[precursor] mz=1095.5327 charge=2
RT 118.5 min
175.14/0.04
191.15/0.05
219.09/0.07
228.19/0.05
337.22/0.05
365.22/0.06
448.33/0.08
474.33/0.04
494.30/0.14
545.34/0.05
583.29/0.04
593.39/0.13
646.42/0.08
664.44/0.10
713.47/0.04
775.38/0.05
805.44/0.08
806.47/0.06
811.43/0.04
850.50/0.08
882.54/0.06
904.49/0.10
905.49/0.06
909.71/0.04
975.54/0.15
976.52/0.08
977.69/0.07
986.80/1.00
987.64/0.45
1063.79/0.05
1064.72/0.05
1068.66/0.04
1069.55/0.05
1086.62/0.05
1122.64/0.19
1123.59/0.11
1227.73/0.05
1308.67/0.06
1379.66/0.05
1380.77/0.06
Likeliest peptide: M[Oxidation]APGPLEVAWFAEETAAVER [99%]
Modifications: oxidation on M1
Theoretical neutral mass: 2189.0463 Da
Error: +2.1 ppm
Intensity explained: 60%
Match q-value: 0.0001
Order not shown by the fragments: M1-A2, P3-G4, P5-L6, E7-V8, A17-E19
Peak identities: 175.14 (y1+), 474.33 (y4+), 545.34 (y5+), 646.42 (y6+), 775.38 (y7+), 904.49 (y8+), 975.54 (y9+), 1122.64 (y10+), 1308.67 (y11+), 1379.66 (y12+), 909.71 (y16++), 986.80 (y18++), 219.09 (b2+), 583.29 (b6+), 811.43 (b8+), 882.54 (b9+), 1068.66 (b10+), 191.15 (a2+), 1086.62 (prec-H2O++), 905.49 (y8+ 13C), 976.52 (y9+ 13C), 1123.59 (y10+ 13C)

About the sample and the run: The proteins underwent trypsin digestion. Measured on Orbitrap Fusion (HCD). Low-resolution MS/MS; allow 0.5 m/z on fragment masses.